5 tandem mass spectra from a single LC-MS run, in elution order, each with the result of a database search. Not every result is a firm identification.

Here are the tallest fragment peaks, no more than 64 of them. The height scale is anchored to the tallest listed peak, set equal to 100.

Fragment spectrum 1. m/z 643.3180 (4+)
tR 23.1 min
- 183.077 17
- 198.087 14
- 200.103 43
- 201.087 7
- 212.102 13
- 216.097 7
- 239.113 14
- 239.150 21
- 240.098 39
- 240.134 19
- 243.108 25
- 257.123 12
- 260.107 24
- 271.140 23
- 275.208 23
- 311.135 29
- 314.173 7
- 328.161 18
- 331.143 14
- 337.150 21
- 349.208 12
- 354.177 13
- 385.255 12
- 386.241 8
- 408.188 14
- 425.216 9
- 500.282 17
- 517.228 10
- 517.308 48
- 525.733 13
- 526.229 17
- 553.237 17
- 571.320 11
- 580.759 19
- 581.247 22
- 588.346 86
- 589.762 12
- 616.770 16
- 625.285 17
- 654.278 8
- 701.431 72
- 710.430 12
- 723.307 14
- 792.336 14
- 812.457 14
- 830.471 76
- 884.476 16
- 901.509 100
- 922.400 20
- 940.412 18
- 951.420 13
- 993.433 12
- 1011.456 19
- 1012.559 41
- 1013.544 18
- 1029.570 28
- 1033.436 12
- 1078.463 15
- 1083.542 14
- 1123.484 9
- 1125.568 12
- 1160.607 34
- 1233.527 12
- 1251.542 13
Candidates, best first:
1) AAQQAQTDHATNTAMQAELANQKK at M+1 (0.85)
Formula: C104H173N35O39S
Source protein: Uncharacterized protein (LMXM_36_5340, E9ATW8)
Peak assignments:
- 183.077 17 int. AE-H2O
- 198.087 14 int. TN-H2O
- 200.103 43 int. AQ
- 201.087 7 int. AE
- 212.102 13 unassigned
- 216.097 7 int. TN
- 239.113 14 unassigned
- 239.150 21 unassigned
- 240.098 39 unassigned
- 240.134 19 unassigned
- 243.108 25 int. NQ
- 257.123 12 int. QQ
- 260.107 24 int. MQ
- 271.140 23 b3
- 275.208 23 y2
- 311.135 29 unassigned
- 314.173 7 int. AEL
- 328.161 18 int. AQQ
- 331.143 14 int. AMQ
- 337.150 21 unassigned
- 349.208 12 unassigned
- 354.177 13 unassigned
- 385.255 12 y3-H2O
- 386.241 8 y3-NH3
- 408.188 14 unassigned
- 425.216 9 unassigned
- 500.282 17 y4-NH3
- 517.228 10 unassigned
- 517.308 48 y4
- 525.733 13 unassigned
- 526.229 17 unassigned
- 553.237 17 unassigned
- 571.320 11 y5-NH3
- 580.759 19 unassigned
- 581.247 22 unassigned
- 588.346 86 y5
- 589.762 12 unassigned
- 616.770 16 unassigned
- 625.285 17 unassigned
- 654.278 8 unassigned
- 701.431 72 y6
- 710.430 12 unassigned
- 723.307 14 unassigned
- 792.336 14 unassigned
- 812.457 14 y7-H2O
- 830.471 76 y7
- 884.476 16 y8-NH3
- 901.509 100 y8
- 922.400 20 unassigned
- 940.412 18 unassigned
- 951.420 13 b9
- 993.433 12 unassigned
- 1011.456 19 unassigned
- 1012.559 41 unassigned
- 1013.544 18 unassigned
- 1029.570 28 y9
- 1033.436 12 unassigned
- 1078.463 15 unassigned
- 1083.542 14 unassigned
- 1123.484 9 unassigned
- 1125.568 12 unassigned
- 1160.607 34 y10
- 1233.527 12 unassigned
- 1251.542 13 unassigned

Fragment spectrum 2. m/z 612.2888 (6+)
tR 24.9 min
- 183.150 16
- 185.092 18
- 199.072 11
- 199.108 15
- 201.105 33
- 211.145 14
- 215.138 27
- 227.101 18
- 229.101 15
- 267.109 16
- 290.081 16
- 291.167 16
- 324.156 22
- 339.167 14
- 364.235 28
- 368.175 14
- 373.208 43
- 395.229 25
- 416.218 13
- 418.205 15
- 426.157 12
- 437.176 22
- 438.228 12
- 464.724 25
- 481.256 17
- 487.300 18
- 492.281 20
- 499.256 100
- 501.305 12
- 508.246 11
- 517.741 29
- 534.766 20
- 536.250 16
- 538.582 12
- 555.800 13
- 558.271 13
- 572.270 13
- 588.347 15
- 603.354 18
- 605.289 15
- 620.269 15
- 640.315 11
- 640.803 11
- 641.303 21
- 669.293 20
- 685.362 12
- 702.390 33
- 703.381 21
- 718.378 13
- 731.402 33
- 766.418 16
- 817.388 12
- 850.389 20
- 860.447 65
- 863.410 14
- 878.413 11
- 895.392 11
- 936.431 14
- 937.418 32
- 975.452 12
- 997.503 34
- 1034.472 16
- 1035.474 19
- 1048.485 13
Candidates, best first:
1) RASPMNRN[+0.9840]NTHAFDEDTLNGRPNEPENTSRPK at M+2 (0.40)
2) RASPMN[+0.9840]RNNTHAFDEDTLNGRPNEPENTSRPK at M+2 (0.20)
3) RASPMNRNN[+0.9840]THAFDEDTLNGRPNEPENTSRPK at M+2 (0.15)
4) RASPMNRNNTHAFDEDTLN[+0.9840]GRPNEPENTSRPK at M+2 (0.05)
Peak assignments, assuming the first:
- 183.150 16 unassigned
- 185.092 18 unassigned
- 199.072 11 unassigned
- 199.108 15 unassigned
- 201.105 33 unassigned
- 211.145 14 unassigned
- 215.138 27 unassigned
- 227.101 18 unassigned
- 229.101 15 unassigned
- 267.109 16 unassigned
- 290.081 16 unassigned
- 291.167 16 unassigned
- 324.156 22 unassigned
- 339.167 14 unassigned
- 364.235 28 unassigned
- 368.175 14 unassigned
- 373.208 43 unassigned
- 395.229 25 unassigned
- 416.218 13 y7^2
- 418.205 15 unassigned
- 426.157 12 unassigned
- 437.176 22 unassigned
- 438.228 12 unassigned
- 464.724 25 b8^2
- 481.256 17 unassigned
- 487.300 18 y4
- 492.281 20 unassigned
- 499.256 100 unassigned
- 501.305 12 unassigned
- 508.246 11 unassigned
- 517.741 29 unassigned
- 534.766 20 unassigned
- 536.250 16 unassigned
- 538.582 12 b14^3
- 555.800 13 unassigned
- 558.271 13 unassigned
- 572.270 13 b10^2
- 588.347 15 y5
- 603.354 18 unassigned
- 605.289 15 unassigned
- 620.269 15 unassigned
- 640.315 11 unassigned
- 640.803 11 b11^2
- 641.303 21 b11^2 M+1
- 669.293 20 unassigned
- 685.362 12 y6-NH3
- 702.390 33 y6
- 703.381 21 unassigned
- 718.378 13 unassigned
- 731.402 33 unassigned
- 766.418 16 unassigned
- 817.388 12 unassigned
- 850.389 20 unassigned
- 860.447 65 unassigned
- 863.410 14 unassigned
- 878.413 11 unassigned
- 895.392 11 unassigned
- 936.431 14 unassigned
- 937.418 32 unassigned
- 975.452 12 unassigned
- 997.503 34 unassigned
- 1034.472 16 unassigned
- 1035.474 19 unassigned
- 1048.485 13 unassigned

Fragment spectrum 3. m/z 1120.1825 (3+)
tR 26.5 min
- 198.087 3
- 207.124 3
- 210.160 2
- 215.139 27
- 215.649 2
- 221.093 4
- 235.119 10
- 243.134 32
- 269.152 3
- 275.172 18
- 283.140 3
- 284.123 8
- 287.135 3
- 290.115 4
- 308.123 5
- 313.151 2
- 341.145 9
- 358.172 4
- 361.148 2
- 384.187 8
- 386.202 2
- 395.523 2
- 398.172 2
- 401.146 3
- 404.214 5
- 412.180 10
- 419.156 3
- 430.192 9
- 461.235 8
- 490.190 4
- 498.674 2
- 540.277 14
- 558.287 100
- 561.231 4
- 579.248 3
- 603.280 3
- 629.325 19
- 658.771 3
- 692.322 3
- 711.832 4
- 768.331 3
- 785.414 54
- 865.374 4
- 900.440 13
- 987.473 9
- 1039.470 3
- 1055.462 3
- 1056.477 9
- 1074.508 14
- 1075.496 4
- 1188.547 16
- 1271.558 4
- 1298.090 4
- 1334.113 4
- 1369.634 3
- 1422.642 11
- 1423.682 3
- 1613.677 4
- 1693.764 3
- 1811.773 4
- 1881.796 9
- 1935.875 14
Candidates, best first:
1) IEYGSAAAGGAEEGRQEATSPHNSSN[+0.9840]GVAPGEGAK at M+1 (0.90)
Formula: C137H213N43O56
Source protein: Uncharacterized protein (LMXM_02_0550, E9AJL7)
Peak assignments:
- 198.087 3 unassigned
- 207.124 3 int. PH-CO
- 210.160 2 unassigned
- 215.139 27 a2
- 215.649 2 unassigned
- 221.093 4 int. YG
- 235.119 10 int. PH
- 243.134 32 b2
- 269.152 3 unassigned
- 275.172 18 y3
- 283.140 3 unassigned
- 284.123 8 int. PGE
- 287.135 3 int. GSAA
- 290.115 4 int. YGS-H2O
- 308.123 5 int. YGS
- 313.151 2 unassigned
- 341.145 9 int. PGEG
- 358.172 4 unassigned
- 361.148 2 unassigned
- 384.187 8 unassigned
- 386.202 2 y4-H2O
- 395.523 2 unassigned
- 398.172 2 unassigned
- 401.146 3 unassigned
- 404.214 5 y4
- 412.180 10 int. PGEGA
- 419.156 3 unassigned
- 430.192 9 int. QEAT
- 461.235 8 y5
- 490.190 4 unassigned
- 498.674 2 unassigned
- 540.277 14 y6-H2O
- 558.287 100 y6
- 561.231 4 unassigned
- 579.248 3 unassigned
- 603.280 3 b6-H2O
- 629.325 19 y7
- 658.771 3 unassigned
- 692.322 3 b7
- 711.832 4 y15^2
- 768.331 3 unassigned
- 785.414 54 y9
- 865.374 4 unassigned
- 900.440 13 y10
- 987.473 9 y11
- 1039.470 3 y21-NH3^2
- 1055.462 3 unassigned
- 1056.477 9 unassigned
- 1074.508 14 y12
- 1075.496 4 unassigned
- 1188.547 16 y13
- 1271.558 4 unassigned
- 1298.090 4 y27^2
- 1334.113 4 unassigned
- 1369.634 3 unassigned
- 1422.642 11 unassigned
- 1423.682 3 unassigned
- 1613.677 4 unassigned
- 1693.764 3 unassigned
- 1811.773 4 unassigned
- 1881.796 9 unassigned
- 1935.875 14 b20

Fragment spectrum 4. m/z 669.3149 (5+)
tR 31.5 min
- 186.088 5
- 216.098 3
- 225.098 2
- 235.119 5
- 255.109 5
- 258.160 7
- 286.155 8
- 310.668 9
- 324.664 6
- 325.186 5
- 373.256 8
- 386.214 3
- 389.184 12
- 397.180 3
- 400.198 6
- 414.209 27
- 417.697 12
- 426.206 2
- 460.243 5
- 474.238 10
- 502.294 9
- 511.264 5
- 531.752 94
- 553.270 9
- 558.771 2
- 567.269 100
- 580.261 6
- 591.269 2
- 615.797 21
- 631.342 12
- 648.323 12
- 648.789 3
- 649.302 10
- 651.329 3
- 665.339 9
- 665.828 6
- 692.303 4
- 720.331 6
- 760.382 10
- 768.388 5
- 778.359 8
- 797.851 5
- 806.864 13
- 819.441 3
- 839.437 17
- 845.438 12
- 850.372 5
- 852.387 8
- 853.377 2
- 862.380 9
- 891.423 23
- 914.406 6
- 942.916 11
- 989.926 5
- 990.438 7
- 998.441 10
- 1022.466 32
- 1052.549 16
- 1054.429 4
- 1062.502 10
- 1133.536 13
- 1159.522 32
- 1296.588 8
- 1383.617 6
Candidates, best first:
1) RAGEPHEGLDAPVQGSQGTASHHMMEEEVVR at M+1 (0.98)
Formula: C137H217N45O49S2
Source protein: Flagellar attachment zone protein 1 conserved domain-containing protein (LMXM_21_1240, E9AVA8)
Peak assignments:
- 186.088 5 int. QG
- 216.098 3 int. SQ
- 225.098 2 int. SH
- 235.119 5 int. PH
- 255.109 5 unassigned
- 258.160 7 unassigned
- 286.155 8 unassigned
- 310.668 9 unassigned
- 324.664 6 b6^2
- 325.186 5 int. PVQ
- 373.256 8 y3
- 386.214 3 a4
- 389.184 12 b7^2
- 397.180 3 b4-NH3
- 400.198 6 unassigned
- 414.209 27 b4
- 417.697 12 b8^2
- 426.206 2 unassigned
- 460.243 5 unassigned
- 474.238 10 b9^2
- 502.294 9 y4
- 511.264 5 b5
- 531.752 94 b10^2
- 553.270 9 unassigned
- 558.771 2 unassigned
- 567.269 100 b11^2
- 580.261 6 y9^2
- 591.269 2 unassigned
- 615.797 21 b12^2
- 631.342 12 y5
- 648.323 12 b6
- 648.789 3 y10^2
- 649.302 10 unassigned
- 651.329 3 unassigned
- 665.339 9 b13^2
- 665.828 6 unassigned
- 692.303 4 y11^2
- 720.331 6 unassigned
- 760.382 10 y6
- 768.388 5 unassigned
- 778.359 8 y13^2
- 797.851 5 y14-H2O^2
- 806.864 13 y14^2
- 819.441 3 unassigned
- 839.437 17 unassigned
- 845.438 12 unassigned
- 850.372 5 unassigned
- 852.387 8 unassigned
- 853.377 2 unassigned
- 862.380 9 y15-NH3^2
- 891.423 23 y7
- 914.406 6 y16^2
- 942.916 11 y17^2
- 989.926 5 unassigned
- 990.438 7 b28^3
- 998.441 10 y18-NH3^2
- 1022.466 32 y8
- 1052.549 16 unassigned
- 1054.429 4 unassigned
- 1062.502 10 b10
- 1133.536 13 b11
- 1159.522 32 y9
- 1296.588 8 y10
- 1383.617 6 y11

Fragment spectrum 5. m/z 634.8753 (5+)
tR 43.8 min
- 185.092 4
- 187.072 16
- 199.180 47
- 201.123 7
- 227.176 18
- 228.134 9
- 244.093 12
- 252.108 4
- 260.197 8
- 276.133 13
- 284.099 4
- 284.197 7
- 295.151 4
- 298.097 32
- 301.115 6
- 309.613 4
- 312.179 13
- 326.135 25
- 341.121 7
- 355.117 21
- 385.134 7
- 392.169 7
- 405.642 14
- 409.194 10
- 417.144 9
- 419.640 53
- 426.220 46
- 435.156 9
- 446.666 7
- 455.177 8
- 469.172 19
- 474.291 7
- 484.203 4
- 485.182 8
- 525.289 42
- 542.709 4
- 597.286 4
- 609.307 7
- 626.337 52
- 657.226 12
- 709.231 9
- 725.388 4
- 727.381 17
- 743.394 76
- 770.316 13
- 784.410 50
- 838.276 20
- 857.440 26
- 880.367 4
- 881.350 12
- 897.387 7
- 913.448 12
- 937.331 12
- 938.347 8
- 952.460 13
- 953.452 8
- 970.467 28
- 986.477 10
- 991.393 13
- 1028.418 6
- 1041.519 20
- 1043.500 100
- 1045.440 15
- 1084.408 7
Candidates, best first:
1) HC[+57.0215]HC[+57.0215]NEVFQLGDHTMDFAGEGTTVNHR at M+1 (0.99)
Formula: C131H193N43O44S3
Source protein: Uncharacterized protein (LMXM_06_0270, E9AKQ5)
Peak assignments:
- 185.092 4 unassigned
- 187.072 16 int. GE
- 199.180 47 unassigned
- 201.123 7 int. TV
- 227.176 18 unassigned
- 228.134 9 unassigned
- 244.093 12 int. NE
- 252.108 4 int. NH
- 260.197 8 unassigned
- 276.133 13 int. FQ
- 284.099 4 unassigned
- 284.197 7 unassigned
- 295.151 4 y2-NH3
- 298.097 32 b2
- 301.115 6 unassigned
- 309.613 4 unassigned
- 312.179 13 y2
- 326.135 25 unassigned
- 341.121 7 unassigned
- 355.117 21 b5^2
- 385.134 7 unassigned
- 392.169 7 unassigned
- 405.642 14 unassigned
- 409.194 10 y3-NH3
- 417.144 9 b3-H2O
- 419.640 53 b6^2
- 426.220 46 y3
- 435.156 9 b3
- 446.666 7 unassigned
- 455.177 8 unassigned
- 469.172 19 b7^2
- 474.291 7 unassigned
- 484.203 4 unassigned
- 485.182 8 int. DHTM
- 525.289 42 y4
- 542.709 4 b8^2
- 597.286 4 unassigned
- 609.307 7 y5-NH3
- 626.337 52 y5
- 657.226 12 unassigned
- 709.231 9 b5
- 725.388 4 unassigned
- 727.381 17 y6
- 743.394 76 unassigned
- 770.316 13 unassigned
- 784.410 50 y7
- 838.276 20 b6
- 857.440 26 unassigned
- 880.367 4 unassigned
- 881.350 12 unassigned
- 897.387 7 unassigned
- 913.448 12 y8
- 937.331 12 b7
- 938.347 8 unassigned
- 952.460 13 y9-H2O
- 953.452 8 y9-NH3
- 970.467 28 y9
- 986.477 10 unassigned
- 991.393 13 b16^2
- 1028.418 6 unassigned
- 1041.519 20 y10
- 1043.500 100 unassigned
- 1045.440 15 unassigned
- 1084.408 7 b8

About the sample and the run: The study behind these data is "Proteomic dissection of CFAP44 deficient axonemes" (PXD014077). Species: Leishmania mexicana MHOM/GT/2001/U1103. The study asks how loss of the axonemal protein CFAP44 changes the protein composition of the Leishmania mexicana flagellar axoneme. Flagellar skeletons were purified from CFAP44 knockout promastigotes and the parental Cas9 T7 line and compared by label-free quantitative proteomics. Promastigotes extracted with 1% octylglucoside, then 1M NaCl; flagellar skeletons purified by sucrose gradient centrifugation; FASP tryptic digestion; LC-MS/MS on Q Exactive; label-free quantitation (SINQ). Protease for the digest: trypsin. Run on Q Exactive, fragmented with HCD.